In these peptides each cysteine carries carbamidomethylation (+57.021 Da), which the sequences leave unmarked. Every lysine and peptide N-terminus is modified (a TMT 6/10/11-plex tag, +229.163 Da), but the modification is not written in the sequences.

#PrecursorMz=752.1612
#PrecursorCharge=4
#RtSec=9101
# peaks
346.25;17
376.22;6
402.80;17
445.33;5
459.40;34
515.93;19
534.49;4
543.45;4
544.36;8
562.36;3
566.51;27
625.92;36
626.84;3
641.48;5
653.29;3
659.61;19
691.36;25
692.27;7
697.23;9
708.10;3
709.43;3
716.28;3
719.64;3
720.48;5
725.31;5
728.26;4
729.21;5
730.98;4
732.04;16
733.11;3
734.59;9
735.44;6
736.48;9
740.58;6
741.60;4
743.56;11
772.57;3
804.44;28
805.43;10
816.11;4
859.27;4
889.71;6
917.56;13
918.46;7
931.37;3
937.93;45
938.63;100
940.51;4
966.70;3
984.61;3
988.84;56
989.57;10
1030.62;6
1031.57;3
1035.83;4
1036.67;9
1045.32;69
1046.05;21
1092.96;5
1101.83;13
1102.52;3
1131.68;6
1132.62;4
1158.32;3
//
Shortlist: {"VSQM[Oxidation]LILTPFQGQGHGAQLLETVHR": "fairly high, 90%"}
Elemental formula: C130[13C]4H218N37[15N]O38S
Calculated mass: 3004.6120 Da
Matched intensity: 62%
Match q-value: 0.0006
Protein: Histone acetyltransferase type B catalytic subunit (HAT1, O14929)
Position in protein: 238-262
Neutral mass: 3004.616 Da
Order not fixed by the main ion series: V1-Q3, P9-L20, E21-R25
Explained peaks: y5 641.48, y17(2+) 937.93, y17(3+) 625.92, y18(2+) 988.84, y19(2+) 1045.32, y19(3+) 697.23, y20(2+) 1101.83, y21(2+) 1158.32, b3 544.36, b4 691.36, b4(2+) 346.25, b5 804.44, b5(2+) 402.80, b6 917.56, b6(2+) 459.40, b7 1030.62, b7(2+) 515.93, b8 1131.68, b8(2+) 566.51, y6-H2O 736.48, y12(2+) or y18(3+) 659.61, b4+i 692.27, b5+i 805.43, b6+i 918.46, b7+i 1031.57, b8+i 1132.62

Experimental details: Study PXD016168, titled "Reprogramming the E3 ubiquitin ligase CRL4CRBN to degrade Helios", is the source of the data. The sample comes from Homo sapiens. Sample conditions: run type: fraction series; strain: Jurkat; material: cells; health: T-cell acute lymphoblastic leukemia cell line; time: 4 hours; tmt channels: vehicle (DMSO) x3, ALV1 1 µM, ALV2 1 µM; fraction: 2. The enzyme used for digestion was trypsin. The instrument in this experiment was Orbitrap Fusion Lumos; ions were fragmented by CID. MS2 resolution: low (0.5 m/z tolerance).